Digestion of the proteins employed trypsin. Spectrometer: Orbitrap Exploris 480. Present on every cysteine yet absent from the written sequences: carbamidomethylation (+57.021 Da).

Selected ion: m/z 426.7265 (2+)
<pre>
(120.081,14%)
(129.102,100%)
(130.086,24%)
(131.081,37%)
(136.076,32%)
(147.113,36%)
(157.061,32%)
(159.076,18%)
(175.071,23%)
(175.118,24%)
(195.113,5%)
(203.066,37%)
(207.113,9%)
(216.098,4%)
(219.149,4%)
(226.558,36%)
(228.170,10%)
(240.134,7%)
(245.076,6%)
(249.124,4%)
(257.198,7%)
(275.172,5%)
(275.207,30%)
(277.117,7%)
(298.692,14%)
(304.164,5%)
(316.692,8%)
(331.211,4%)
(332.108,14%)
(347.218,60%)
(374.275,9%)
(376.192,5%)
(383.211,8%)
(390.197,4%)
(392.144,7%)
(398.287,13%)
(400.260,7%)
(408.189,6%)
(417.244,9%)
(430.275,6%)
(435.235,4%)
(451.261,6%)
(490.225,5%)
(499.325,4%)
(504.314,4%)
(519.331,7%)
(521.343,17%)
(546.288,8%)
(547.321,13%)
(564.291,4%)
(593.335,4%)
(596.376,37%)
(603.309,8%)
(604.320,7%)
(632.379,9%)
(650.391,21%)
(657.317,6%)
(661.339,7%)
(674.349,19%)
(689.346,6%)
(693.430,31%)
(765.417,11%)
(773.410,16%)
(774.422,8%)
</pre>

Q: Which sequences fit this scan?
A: SDEFVKK
Posterior probability: 0.99
Alternative assignments: none in contention

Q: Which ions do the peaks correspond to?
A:
immonium F 120.081
y1-H2O 129.102
y1-NH3 130.086
y1 147.113
a2 175.071
b2 203.066
y2-H2O 257.198
y2 275.207
y5-H2O^2+ 316.692
b3 332.108
y3 374.275
y6^2+ 383.211
internal DEF 392.144
y4-NH3 504.314
y4 521.343
y5-H2O 632.379
y5 650.391
y6 765.417

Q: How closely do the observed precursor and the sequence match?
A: The calculated value is m/z 426.7267, and the resulting error is -0.5 ppm.